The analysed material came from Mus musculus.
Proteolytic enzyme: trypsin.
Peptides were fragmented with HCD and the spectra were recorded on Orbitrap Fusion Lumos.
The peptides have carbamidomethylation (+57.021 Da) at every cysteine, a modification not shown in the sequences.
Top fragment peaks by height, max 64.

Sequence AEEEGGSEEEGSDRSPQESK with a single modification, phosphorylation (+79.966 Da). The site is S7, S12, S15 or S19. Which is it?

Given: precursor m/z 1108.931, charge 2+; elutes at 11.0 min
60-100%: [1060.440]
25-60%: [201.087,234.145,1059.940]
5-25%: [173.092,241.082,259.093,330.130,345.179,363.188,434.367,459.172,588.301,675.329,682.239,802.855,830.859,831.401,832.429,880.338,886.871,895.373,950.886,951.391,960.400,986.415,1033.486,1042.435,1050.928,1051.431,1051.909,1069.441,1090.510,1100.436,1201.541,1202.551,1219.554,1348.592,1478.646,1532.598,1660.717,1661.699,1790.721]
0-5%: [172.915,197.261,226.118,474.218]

Ion(s) y10 at 1090.510, y11 at 1219.554 and y12 at 1348.592: match for S7, no match for S12. A modification at S7 accounts for y10 at 1090.510, y11 at 1219.554 and y12 at 1348.592, whereas one at S15 does not. What is seen for y2 at 234.145, y5 at 588.301 and y10 at 1090.510 fits S7 and does not fit S19. The site turns out to be S7: AEEEGGS[Phospho]EEEGSDRSPQESK.

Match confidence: near certain
Peaks accounted for: 1060.440 = p-H3PO4++ 13C, 1059.940 = p-H3PO4++, 234.145 = y2, 201.087 = b2, 1090.510 = y10, 588.301 = y5, 173.092 = a2, 345.179 = y3-H2O, 1219.554 = y11, 895.373 = y17-H3PO4++, 830.859 = y16-H3PO4++, 330.130 = b3, 1348.592 = y12, 259.093 = internal EE, 675.329 = y6, 363.188 = y3, 1033.486 = y9, 241.082 = internal EE-H2O, 1660.717 = y16-H3PO4, 1202.551 = y11-H2O 13C, 459.172 = b4, 1201.541 = y11-H2O, 474.218 = y4-NH3, 226.118 = internal PQ